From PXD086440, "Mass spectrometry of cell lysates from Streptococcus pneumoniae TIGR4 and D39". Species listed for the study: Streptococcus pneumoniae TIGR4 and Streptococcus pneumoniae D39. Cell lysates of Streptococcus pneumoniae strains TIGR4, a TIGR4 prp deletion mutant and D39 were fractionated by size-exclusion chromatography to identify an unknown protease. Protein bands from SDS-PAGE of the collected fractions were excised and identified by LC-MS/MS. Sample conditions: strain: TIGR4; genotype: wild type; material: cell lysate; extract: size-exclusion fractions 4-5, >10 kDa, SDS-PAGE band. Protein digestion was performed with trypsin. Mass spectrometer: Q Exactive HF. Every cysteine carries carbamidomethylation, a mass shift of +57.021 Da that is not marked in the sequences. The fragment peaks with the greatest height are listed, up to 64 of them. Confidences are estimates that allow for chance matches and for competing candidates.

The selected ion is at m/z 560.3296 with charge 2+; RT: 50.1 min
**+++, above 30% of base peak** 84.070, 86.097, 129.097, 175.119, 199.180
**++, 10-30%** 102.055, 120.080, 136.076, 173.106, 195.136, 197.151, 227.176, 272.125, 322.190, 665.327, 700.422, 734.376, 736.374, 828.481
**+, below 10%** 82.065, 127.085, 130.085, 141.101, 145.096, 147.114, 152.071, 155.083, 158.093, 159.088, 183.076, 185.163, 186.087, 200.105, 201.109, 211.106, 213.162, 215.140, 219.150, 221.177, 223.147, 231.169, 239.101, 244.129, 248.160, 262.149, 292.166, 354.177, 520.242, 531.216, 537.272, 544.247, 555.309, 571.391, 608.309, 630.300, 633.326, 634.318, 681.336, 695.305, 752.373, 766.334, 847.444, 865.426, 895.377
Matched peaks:
m/z 175.119: y1 +R
m/z 571.391: y5
m/z 700.422: y6 +E
m/z 828.481: y7 +Q
m/z 292.166: b2 +YK
m/z 158.093: y1-NH3
m/z 86.097: immonium L/I
m/z 102.055: immonium E
m/z 136.076: immonium Y
Best hit: YKQELALVR, probability 98%
Calculated monoisotopic mass: 1118.6448 Da; Explained intensity: 27%; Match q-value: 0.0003; Order taken from the database: Y1-K2, L5-V8